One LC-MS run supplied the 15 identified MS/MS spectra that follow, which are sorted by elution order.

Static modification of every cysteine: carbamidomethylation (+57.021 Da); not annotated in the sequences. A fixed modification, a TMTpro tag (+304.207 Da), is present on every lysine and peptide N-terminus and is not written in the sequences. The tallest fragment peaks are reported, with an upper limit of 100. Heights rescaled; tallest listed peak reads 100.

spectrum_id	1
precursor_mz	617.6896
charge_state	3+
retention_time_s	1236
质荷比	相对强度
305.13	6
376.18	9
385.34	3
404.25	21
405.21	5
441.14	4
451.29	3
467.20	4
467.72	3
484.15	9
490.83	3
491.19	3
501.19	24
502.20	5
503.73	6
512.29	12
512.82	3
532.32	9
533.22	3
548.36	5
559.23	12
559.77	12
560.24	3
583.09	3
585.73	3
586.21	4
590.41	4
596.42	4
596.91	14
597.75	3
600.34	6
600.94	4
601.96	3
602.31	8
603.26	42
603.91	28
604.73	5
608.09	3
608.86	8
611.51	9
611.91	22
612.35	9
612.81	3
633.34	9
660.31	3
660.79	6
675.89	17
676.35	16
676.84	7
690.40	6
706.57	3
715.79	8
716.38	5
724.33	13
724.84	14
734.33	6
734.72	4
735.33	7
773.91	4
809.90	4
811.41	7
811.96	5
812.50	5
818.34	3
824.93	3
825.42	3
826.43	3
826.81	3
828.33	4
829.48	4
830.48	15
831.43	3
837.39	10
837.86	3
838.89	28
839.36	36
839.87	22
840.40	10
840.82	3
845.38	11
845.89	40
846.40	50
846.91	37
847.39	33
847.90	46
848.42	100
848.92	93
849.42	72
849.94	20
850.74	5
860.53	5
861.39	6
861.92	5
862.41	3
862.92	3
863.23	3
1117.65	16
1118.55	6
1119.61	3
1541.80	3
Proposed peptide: VQTTPSKPGGDR
Reliability: confident
Other candidates: none close
Interpreted peaks:
a1	376.18
y4 or b1	404.25
y5-NH3	484.15
y5	501.19
y5 13C	502.20
b2	532.32
b2 13C	533.22
y8²⁺	559.23
parent-H2O³⁺	611.91
b3	633.34
y10²⁺	660.31
b7²⁺	675.89
y11²⁺ or b8²⁺	724.33
b4	734.33
b11²⁺	839.36
y8	1117.65
y8 13C	1118.55

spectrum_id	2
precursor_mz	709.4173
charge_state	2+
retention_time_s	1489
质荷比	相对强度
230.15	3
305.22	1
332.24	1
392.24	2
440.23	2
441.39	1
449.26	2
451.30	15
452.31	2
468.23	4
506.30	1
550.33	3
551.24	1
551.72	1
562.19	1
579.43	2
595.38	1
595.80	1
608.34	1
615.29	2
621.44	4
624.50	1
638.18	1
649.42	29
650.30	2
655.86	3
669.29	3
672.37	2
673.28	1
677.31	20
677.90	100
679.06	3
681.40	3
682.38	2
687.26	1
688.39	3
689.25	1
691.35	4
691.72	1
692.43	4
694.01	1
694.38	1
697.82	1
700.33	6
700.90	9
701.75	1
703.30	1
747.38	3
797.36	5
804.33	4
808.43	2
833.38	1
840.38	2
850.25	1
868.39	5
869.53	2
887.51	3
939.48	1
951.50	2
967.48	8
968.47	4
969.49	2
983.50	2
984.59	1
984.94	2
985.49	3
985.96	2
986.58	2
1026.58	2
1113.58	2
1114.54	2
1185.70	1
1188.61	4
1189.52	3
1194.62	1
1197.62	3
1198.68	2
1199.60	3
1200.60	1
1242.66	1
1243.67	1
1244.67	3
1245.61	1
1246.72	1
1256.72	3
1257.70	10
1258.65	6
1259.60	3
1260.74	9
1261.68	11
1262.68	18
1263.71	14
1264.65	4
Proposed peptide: SGGYQAVK
Reliability: probable
Other candidates: none close
Interpreted peaks:
b1	392.24
y1	451.30
y1 13C	452.31
y2	550.33
y2 13C	551.24
y3	621.44
b4	669.29
b5	797.36
b6	868.39
b6 13C	869.53
y6-H2O	951.50
b7	967.48
b7 13C	968.47

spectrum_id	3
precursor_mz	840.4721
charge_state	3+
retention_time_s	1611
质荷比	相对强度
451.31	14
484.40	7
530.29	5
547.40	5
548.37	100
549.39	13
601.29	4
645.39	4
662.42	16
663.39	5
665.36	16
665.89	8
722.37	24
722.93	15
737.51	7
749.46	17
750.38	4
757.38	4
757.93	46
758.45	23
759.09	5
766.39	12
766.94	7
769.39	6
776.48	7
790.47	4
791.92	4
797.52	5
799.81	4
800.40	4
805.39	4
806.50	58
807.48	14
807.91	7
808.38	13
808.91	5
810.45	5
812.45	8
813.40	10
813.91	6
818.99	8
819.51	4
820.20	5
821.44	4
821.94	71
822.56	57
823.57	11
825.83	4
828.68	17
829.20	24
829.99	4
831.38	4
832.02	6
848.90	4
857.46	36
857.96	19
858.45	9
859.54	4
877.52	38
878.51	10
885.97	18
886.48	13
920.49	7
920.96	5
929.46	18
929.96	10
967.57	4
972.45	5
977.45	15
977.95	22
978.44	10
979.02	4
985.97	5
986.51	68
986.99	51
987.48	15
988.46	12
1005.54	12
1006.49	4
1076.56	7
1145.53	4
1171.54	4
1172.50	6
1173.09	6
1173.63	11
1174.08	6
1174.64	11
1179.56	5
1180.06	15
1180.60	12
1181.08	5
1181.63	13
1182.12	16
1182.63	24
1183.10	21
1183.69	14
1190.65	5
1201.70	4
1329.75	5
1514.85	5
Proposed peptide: KTESFQNAQAGSNPK
Reliability: confident
Other candidates: none close
Interpreted peaks:
y1	451.31
b3²⁺	484.40
y2	548.37
y2 13C	549.39
y3-NH3	645.39
y3	662.42
y3 13C	663.39
b6²⁺	665.36
b7²⁺	722.37
b1	737.51
y4	749.46
y4 13C	750.38
b8²⁺	757.93
y5	806.50
y5 13C	807.48
b9²⁺	821.94
b10²⁺	857.46
y6	877.52
y6 13C	878.51
b11²⁺	885.97
b12²⁺	929.46
b3	967.57
b13²⁺	986.51
y7	1005.54
y7 13C	1006.49
y8	1076.56
y9-NH3 or a5	1173.63
y9	1190.65
b5	1201.70
b6	1329.75
b8	1514.85

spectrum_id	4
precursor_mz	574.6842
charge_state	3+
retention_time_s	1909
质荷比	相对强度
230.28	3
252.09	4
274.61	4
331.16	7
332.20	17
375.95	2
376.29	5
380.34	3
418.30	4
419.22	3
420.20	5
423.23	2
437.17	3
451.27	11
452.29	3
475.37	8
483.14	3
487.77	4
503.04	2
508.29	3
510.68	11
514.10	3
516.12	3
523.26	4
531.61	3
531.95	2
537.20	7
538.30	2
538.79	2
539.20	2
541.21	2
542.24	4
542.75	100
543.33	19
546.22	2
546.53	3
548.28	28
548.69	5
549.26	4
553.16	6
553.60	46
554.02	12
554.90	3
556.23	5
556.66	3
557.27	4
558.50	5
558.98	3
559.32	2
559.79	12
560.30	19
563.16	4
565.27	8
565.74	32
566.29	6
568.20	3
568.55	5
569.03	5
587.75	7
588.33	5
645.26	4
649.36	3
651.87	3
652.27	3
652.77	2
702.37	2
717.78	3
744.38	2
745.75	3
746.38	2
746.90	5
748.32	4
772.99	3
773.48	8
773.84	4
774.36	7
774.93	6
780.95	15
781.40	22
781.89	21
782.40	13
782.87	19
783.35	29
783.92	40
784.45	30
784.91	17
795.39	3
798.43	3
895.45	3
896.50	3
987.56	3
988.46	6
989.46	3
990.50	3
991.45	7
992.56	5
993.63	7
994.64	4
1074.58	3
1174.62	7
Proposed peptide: DRPSLTVTPK
Reliability: probable
Other candidates: none close
Interpreted peaks:
b1	420.20
y1	451.27
y1 13C	452.29
y2	548.28
y8-H2O²⁺ or y8-NH3²⁺	565.27
y3	649.36
b8	1174.62

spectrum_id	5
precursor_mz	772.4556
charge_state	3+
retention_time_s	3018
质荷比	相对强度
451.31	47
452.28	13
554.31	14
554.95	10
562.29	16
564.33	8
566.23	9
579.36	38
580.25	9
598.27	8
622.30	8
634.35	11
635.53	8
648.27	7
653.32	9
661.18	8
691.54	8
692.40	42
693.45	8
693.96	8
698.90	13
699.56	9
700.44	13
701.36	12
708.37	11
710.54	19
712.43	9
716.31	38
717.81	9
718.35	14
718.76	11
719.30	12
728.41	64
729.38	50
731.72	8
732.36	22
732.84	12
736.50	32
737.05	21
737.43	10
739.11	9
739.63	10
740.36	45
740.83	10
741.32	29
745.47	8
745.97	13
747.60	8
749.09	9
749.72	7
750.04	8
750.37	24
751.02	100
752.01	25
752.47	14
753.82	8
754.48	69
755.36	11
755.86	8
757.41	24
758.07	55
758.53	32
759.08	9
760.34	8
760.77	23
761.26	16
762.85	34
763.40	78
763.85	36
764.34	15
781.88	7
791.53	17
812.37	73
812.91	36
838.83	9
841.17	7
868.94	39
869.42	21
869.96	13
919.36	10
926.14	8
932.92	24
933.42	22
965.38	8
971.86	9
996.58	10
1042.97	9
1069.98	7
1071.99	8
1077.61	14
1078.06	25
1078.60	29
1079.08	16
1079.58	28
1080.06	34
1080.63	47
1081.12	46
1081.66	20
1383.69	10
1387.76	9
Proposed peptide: KQLECEQVLQK
Reliability: confident
Other candidates: none close
Interpreted peaks:
y1	451.31
y1 13C	452.28
b4²⁺	554.31
y2	579.36
y2 13C	580.25
b5²⁺	634.35
y3	692.40
y3 13C	693.45
b6²⁺	698.90
b7-H2O²⁺	753.82
b7²⁺	763.40
y4	791.53
b8²⁺	812.37
b9²⁺	868.94
b10²⁺	932.92

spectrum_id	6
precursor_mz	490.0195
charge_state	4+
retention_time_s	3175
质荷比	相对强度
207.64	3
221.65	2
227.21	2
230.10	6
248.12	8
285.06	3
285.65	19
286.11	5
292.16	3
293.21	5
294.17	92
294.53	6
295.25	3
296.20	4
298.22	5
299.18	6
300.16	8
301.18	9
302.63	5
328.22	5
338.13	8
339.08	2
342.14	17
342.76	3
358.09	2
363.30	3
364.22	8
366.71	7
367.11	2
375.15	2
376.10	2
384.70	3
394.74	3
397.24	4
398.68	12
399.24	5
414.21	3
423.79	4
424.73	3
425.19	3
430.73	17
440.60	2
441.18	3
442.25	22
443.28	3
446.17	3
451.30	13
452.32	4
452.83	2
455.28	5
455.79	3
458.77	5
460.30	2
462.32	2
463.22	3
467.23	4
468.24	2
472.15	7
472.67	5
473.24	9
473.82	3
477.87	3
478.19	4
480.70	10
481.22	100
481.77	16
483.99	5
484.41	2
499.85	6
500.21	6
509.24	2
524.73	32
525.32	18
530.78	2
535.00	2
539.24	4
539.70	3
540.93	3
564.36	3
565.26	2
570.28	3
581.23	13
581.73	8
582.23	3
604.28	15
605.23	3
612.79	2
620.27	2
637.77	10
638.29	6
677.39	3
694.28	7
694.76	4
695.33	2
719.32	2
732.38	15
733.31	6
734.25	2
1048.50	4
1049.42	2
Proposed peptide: HQLILPAFEHEYR
Reliability: confident
Other candidates: none close
Interpreted peaks:
b2²⁺	285.65
y6³⁺	294.17
y2	338.13
b3²⁺	342.14
b4²⁺	398.68
b1	442.25
b1 13C	443.28
y8²⁺	524.73
b2	570.28
y9²⁺	581.23
y4	604.28
y4 13C	605.23
y10²⁺	637.77
y8	1048.50
y8 13C	1049.42

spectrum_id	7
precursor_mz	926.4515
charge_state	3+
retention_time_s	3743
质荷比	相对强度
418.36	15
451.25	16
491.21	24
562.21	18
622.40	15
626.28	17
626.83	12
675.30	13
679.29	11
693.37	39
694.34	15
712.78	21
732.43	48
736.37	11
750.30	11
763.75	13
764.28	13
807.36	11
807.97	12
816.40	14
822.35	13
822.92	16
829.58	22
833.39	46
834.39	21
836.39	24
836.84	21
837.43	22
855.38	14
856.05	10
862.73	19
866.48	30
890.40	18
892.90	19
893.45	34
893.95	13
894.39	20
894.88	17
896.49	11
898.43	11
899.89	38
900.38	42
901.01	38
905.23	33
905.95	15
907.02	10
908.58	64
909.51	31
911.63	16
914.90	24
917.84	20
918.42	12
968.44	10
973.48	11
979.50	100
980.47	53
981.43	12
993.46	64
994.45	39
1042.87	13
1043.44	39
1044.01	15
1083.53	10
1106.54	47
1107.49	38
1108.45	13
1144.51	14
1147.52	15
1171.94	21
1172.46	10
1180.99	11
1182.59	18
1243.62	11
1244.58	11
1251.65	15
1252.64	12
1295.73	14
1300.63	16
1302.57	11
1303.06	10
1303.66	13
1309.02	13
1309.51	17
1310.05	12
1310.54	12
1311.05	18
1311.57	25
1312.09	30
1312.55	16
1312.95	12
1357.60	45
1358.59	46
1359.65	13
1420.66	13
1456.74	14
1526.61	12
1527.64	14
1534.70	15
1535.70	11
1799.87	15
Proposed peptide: LCDGSAAPASSVGGHLCGTLAGCVR
Reliability: confident
Other candidates: none close
Interpreted peaks:
b1	418.36
y4	491.21
y5	562.21
y11²⁺	622.40
y6 or b3-H2O	675.30
y13²⁺	679.29
b3	693.37
b3 13C	694.34
b4-H2O	732.43
b4	750.30
y8	833.39
y8 13C	834.39
b15²⁺	836.39
b6-H2O	890.40
b16²⁺	892.90
y18²⁺	900.38
b6	908.58
b6 13C	909.51
b7	979.50
b7 13C	980.47
y9	993.46
y9 13C	994.45
y22²⁺	1043.44
y10	1106.54
y10 13C	1107.49
b21²⁺	1144.51
b9	1147.52
y24²⁺	1180.99
y11	1243.62
y12	1300.63
b24²⁺	1302.57
b11-H2O	1303.66
y13	1357.60
y13 13C	1358.59
b12	1420.66
y14	1456.74
b14	1534.70
b14 13C	1535.70

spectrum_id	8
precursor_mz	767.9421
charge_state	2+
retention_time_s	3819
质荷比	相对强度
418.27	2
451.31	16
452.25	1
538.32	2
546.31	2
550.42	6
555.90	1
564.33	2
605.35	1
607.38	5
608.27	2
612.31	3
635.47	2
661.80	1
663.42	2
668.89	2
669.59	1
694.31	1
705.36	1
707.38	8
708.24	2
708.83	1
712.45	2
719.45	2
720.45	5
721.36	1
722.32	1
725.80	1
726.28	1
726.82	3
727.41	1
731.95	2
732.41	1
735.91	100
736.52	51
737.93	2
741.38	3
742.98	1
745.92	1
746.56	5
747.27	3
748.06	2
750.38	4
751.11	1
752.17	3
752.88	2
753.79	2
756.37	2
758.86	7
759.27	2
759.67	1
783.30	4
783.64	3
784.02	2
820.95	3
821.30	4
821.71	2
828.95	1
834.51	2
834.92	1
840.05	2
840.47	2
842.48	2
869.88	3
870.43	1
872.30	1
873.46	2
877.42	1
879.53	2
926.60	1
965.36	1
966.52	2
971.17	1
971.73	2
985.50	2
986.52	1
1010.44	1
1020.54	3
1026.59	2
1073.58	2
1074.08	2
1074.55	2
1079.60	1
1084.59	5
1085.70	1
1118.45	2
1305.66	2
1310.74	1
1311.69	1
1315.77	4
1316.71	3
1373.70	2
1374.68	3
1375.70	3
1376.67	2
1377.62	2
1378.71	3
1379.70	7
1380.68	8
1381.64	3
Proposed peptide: GM[Oxidation]FDTLVK
Reliability: probable
Other candidates: none close
Interpreted peaks:
y1	451.31
y1 13C	452.25
y2	550.42
y4-H2O	746.56
y5	879.53
b6	985.50
b6 13C	986.52
b7	1084.59
b7 13C	1085.70

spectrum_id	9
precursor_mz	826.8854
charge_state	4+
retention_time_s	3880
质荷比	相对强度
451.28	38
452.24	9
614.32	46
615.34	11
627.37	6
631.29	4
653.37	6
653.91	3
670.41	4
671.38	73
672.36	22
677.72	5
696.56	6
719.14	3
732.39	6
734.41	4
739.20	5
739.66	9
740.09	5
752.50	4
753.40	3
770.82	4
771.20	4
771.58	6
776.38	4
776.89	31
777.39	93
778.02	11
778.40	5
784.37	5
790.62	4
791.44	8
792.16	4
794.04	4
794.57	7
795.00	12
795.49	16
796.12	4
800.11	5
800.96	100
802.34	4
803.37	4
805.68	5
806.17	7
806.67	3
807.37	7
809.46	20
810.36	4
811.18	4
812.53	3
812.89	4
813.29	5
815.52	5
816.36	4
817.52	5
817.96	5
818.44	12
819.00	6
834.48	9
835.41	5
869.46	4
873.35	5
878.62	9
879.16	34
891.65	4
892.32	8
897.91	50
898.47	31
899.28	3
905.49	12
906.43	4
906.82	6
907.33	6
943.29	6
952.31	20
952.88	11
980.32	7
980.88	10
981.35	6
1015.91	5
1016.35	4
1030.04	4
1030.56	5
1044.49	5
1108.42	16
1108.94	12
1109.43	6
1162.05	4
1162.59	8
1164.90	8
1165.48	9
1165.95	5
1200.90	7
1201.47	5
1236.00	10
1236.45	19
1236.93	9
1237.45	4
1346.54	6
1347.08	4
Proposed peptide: TWGCSHNNSDGEYM[Oxidation]AGQLAAYGYK
Reliability: confident
Other candidates: none close
Interpreted peaks:
y1	451.28
y1 13C	452.24
y2	614.32
y2 13C	615.34
y3-H2O	653.37
y3	671.38
y3 13C	672.36
b4	809.46
b4 13C	810.36
y4	834.48
y4 13C	835.41
b13-H2O²⁺	897.91
y5	905.49
y5 13C	906.43
b13²⁺	906.82
b14²⁺	980.88
b15²⁺	1015.91
b17²⁺	1108.42
b18²⁺	1165.48
b20²⁺	1236.45

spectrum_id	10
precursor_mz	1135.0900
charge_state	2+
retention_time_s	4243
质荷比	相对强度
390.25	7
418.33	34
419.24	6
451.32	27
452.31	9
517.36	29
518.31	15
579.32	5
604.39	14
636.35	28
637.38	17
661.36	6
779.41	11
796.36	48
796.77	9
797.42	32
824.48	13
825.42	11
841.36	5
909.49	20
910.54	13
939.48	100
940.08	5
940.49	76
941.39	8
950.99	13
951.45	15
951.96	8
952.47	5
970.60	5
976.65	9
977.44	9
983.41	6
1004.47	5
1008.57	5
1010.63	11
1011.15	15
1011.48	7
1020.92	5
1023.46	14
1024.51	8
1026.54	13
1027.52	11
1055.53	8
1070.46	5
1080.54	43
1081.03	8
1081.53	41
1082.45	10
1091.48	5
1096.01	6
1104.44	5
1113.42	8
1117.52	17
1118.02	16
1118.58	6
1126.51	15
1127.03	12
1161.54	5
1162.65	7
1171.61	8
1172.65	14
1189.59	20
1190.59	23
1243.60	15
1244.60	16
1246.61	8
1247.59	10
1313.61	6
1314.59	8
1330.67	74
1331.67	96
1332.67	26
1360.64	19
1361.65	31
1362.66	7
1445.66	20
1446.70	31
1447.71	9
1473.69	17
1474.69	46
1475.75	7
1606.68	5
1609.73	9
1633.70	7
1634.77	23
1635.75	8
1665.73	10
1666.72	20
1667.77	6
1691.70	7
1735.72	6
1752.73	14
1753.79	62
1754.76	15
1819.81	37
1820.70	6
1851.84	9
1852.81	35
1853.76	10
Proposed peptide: LVSGYDSYGNICGQK
Reliability: confident
Other candidates: none close
Interpreted peaks:
a1	390.25
b1	418.33
b1 13C	419.24
y1	451.32
y1 13C	452.31
b2	517.36
y2	579.32
b3	604.39
y3	636.35
b4	661.36
y4-NH3	779.41
y4	796.36
b5	824.48
y5	909.49
y5 13C	910.54
b6	939.48
b7-H2O	1008.57
y6	1023.46
y6 13C	1024.51
b7	1026.54
y7	1080.54
a8	1161.54
b8-H2O	1171.61
b8	1189.59
y8	1243.60
b9	1246.61
y9-NH3	1313.61
y9	1330.67
b10	1360.64
y10	1445.66
b11	1473.69
b12	1633.70
y12	1665.73
y13-NH3	1735.72
y13	1752.73
y14	1851.84

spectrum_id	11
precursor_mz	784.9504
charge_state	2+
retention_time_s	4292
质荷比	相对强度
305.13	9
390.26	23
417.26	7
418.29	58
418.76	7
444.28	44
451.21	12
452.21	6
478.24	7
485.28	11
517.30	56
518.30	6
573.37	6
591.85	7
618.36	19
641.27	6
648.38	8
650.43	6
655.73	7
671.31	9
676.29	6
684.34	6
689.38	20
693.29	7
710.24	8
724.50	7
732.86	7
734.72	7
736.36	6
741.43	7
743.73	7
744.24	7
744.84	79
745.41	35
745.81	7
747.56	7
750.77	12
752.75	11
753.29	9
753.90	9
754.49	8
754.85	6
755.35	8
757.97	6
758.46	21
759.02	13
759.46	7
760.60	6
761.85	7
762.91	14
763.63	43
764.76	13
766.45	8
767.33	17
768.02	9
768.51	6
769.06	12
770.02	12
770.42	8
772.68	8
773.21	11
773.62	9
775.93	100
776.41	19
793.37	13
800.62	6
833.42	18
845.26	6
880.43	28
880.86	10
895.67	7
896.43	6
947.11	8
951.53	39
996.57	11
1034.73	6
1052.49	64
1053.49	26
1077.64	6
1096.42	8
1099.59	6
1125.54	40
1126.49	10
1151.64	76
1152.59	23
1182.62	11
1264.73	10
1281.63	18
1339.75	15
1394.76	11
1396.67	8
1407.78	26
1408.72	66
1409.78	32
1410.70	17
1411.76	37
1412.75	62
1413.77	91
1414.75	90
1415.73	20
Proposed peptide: LVTASGYEGVLR
Reliability: confident
Other candidates: none close
Interpreted peaks:
a1	390.26
b1	418.29
y4	444.28
b2	517.30
b2 13C	518.30
y5	573.37
b3	618.36
b4	689.38
y6	736.36
b5-H2O	758.46
parent-H2O²⁺	775.93
y7	793.37
b6	833.42
y8	880.43
y9	951.53
b7	996.57
y10	1052.49
y10 13C	1053.49
b8	1125.54
b8 13C	1126.49
y11	1151.64
y11 13C	1152.59
b9	1182.62
b10	1281.63
b11	1394.76

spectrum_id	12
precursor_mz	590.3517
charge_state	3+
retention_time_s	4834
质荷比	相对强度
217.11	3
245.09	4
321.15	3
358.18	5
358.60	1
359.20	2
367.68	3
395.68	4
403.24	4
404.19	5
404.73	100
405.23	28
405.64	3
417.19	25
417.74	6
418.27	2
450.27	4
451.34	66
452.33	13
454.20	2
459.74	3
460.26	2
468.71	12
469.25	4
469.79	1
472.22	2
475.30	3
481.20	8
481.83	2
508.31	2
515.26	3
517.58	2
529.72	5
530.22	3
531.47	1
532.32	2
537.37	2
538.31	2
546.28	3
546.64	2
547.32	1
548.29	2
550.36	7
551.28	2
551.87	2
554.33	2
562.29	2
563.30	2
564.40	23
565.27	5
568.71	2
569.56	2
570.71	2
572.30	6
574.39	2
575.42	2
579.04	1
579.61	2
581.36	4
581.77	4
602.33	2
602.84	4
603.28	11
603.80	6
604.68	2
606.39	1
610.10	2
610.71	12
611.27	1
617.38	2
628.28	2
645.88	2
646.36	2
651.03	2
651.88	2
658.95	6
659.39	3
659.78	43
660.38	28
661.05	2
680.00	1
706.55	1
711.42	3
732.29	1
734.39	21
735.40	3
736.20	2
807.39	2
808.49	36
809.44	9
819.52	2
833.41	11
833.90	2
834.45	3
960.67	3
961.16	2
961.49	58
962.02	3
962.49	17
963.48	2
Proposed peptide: INSDVQPFIK
Reliability: confident
Other candidates: none close
Interpreted peaks:
y4²⁺	404.73
b5²⁺	417.19
y1	451.34
y1 13C	452.33
y5²⁺	468.71
b6²⁺	481.20
b2-NH3	515.26
b2	532.32
y2	564.40
y2 13C	565.27
b3-NH3	602.33
b8²⁺	603.28
b9²⁺	659.78
y3	711.42
b4	734.39
b4 13C	735.40
y4	808.49
y4 13C	809.44
b5	833.41
b6	961.49

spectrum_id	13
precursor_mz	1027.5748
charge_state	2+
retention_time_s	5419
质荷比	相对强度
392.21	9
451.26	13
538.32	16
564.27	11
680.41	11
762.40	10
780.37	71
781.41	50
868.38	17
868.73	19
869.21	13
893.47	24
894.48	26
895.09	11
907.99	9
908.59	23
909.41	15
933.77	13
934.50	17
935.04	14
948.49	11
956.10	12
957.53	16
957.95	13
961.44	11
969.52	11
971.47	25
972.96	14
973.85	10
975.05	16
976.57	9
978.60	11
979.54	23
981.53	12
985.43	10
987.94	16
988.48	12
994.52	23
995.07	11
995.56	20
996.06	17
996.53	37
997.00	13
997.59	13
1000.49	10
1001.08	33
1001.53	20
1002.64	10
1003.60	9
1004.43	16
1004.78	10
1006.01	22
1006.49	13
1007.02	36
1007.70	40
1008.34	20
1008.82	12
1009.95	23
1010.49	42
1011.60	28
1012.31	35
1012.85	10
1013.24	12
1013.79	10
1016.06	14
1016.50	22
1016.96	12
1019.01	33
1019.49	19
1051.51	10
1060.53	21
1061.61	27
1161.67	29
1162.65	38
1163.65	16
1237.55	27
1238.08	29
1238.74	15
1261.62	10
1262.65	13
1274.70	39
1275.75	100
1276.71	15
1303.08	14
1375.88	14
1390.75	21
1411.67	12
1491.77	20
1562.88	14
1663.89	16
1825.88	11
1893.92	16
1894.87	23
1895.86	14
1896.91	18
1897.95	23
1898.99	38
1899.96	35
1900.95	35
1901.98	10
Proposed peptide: STATDITGPIILQTYR
Reliability: probable
Other candidates: none close
Interpreted peaks:
b1	392.21
b3	564.27
y5	680.41
b5-H2O	762.40
b5	780.37
b6	893.47
b7-H2O	976.57
b7	994.52
y8	1003.60
parent-H2O²⁺	1019.01
b8	1051.51
y9	1060.53
y10	1161.67
b10	1261.62
y11	1274.70

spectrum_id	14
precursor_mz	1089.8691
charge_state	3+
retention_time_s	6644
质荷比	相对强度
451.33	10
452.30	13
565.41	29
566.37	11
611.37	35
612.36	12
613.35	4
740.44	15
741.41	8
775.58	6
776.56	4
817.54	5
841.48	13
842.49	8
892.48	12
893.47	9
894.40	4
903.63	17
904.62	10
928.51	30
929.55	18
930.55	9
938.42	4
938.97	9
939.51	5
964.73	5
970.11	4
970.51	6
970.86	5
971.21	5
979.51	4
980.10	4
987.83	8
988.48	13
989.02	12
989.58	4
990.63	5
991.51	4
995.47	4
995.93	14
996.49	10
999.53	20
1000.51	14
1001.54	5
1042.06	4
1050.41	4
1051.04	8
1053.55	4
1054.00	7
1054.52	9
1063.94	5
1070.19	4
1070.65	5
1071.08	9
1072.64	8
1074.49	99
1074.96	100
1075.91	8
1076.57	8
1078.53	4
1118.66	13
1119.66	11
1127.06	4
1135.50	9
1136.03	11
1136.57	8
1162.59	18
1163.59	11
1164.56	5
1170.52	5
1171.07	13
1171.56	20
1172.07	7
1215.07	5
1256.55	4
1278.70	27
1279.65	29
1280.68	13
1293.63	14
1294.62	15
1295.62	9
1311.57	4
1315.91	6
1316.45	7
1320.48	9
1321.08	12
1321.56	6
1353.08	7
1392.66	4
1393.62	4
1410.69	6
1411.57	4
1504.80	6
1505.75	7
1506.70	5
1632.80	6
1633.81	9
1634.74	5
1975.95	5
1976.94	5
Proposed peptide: FLPLQSQCPEGAGDAVMYASTECK
Reliability: confident
Other candidates: none close
Interpreted peaks:
y1	451.33
b1	452.30
b2	565.41
b2 13C	566.37
y2	611.37
y2 13C	612.36
y3	740.44
y3 13C	741.41
b4	775.58
b4 13C	776.56
y4	841.48
y4 13C	842.49
b5	903.63
b5 13C	904.62
y5	928.51
y5 13C	929.55
b16²⁺	988.48
b6	990.63
y16²⁺	995.93
y6	999.53
y6 13C	1000.51
b17²⁺	1053.55
b7	1118.66
b7 13C	1119.66
b18²⁺	1135.50
y7	1162.59
y7 13C	1163.59
b19²⁺	1171.07
b8	1278.70
y8	1293.63
y21-H2O²⁺	1294.62
y9	1392.66
y9 13C	1393.62
b10	1504.80
b12	1632.80

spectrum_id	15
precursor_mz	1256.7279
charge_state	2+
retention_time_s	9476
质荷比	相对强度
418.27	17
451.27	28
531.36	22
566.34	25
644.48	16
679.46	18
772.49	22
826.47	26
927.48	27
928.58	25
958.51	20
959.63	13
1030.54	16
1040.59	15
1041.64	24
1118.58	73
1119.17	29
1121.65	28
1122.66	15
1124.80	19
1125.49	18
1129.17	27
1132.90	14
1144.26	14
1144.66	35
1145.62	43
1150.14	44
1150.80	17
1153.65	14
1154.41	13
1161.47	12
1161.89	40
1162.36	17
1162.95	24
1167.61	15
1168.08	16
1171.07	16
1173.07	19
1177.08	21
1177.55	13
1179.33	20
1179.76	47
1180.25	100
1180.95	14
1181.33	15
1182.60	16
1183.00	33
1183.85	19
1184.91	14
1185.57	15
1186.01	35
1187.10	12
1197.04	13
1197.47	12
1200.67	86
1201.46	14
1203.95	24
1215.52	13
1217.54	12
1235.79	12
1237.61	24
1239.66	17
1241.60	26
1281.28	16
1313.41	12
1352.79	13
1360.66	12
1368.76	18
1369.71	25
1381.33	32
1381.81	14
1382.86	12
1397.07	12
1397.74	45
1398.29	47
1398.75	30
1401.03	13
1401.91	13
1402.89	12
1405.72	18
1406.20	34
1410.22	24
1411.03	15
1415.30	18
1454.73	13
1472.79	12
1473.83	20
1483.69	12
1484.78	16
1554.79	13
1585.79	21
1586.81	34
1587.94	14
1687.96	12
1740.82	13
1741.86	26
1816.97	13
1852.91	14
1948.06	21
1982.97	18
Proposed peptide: LLLQGEADQSLLTFIDK
Reliability: probable
Other candidates: none close
Interpreted peaks:
b1	418.27
y1	451.27
b2	531.36
y2	566.34
b3	644.48
y3	679.46
b4	772.49
y4	826.47
y5	927.48
b6	958.51
b6 13C	959.63
y6	1040.59
b8	1144.66
y7	1153.65
y9	1368.76
b11-H2O	1454.73
b11	1472.79
y10	1483.69
y11	1554.79
b12	1585.79
y13	1740.82
b14-NH3	1816.97

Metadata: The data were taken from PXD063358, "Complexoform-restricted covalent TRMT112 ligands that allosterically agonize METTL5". The sample was taken from Homo sapiens. Chemical proteomic (activity-based protein profiling) study of bicyclopyrrolidine acrylamide stereoprobes to find proteins they engage stereoselectively in human cancer cells, leading to a TRMT112 ligand that acts only in the METTL5 complex. These runs are fractions of one TMT multiplex from protein-directed ABPP in Ramos cells pretreated with non-alkyne competitors or DMSO and then with stereomatched alkyne probes. Experimental condition: strain: Ramos; material: cells; extract: streptavidin enrichment of probe-labelled proteins (protein-directed ABPP); method: TMT multiplex, MS3, Orbitrap; multiplexed conditions: DMSO or competitors FWG-1A, FWG-1B, FWG-2A, FWG-2B (50 µM, 3 h) followed by alkyne probes FWG-3A, FWG-3B, FWG-4A, FWG-4B (10 µM, 1 h); fraction: 08. The proteins were cleaved with trypsin. Fragmentation technique: CID. Low-resolution MS/MS; allow 0.5 m/z on fragment masses.